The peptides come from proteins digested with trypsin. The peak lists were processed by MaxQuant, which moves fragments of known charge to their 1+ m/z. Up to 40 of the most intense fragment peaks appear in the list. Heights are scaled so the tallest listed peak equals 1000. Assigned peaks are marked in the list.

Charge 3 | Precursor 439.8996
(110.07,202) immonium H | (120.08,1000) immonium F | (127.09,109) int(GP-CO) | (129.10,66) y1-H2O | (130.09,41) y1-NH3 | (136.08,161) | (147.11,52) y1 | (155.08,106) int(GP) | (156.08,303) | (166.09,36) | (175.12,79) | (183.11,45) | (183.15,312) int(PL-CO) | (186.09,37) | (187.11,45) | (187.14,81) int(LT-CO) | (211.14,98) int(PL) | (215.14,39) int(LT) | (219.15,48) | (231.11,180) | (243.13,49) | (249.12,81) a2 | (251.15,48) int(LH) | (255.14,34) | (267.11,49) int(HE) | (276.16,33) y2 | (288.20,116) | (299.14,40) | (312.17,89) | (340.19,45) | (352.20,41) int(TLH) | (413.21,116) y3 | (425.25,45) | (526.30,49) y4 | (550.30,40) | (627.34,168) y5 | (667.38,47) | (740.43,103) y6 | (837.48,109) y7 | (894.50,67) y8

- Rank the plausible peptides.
  EFFGPLTLHEK (prob. 99%)

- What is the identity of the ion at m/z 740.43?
  The peak at m/z 740.43 is assigned to y6, which represents the last 6 residues (LTLHEK), charge 1+.

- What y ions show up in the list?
  y1, y2, y3, y4, y5, y6, y7 and y8.

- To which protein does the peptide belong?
  Zinc finger protein 277 (LOC118271778, A0A9R0ELH5, Spodoptera frugiperda), residues 7 to 17; it is shared, with other genes numbering 1.

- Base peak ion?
  The ion immonium F accounts for m/z 120.08: the immonium ion of phenylalanine.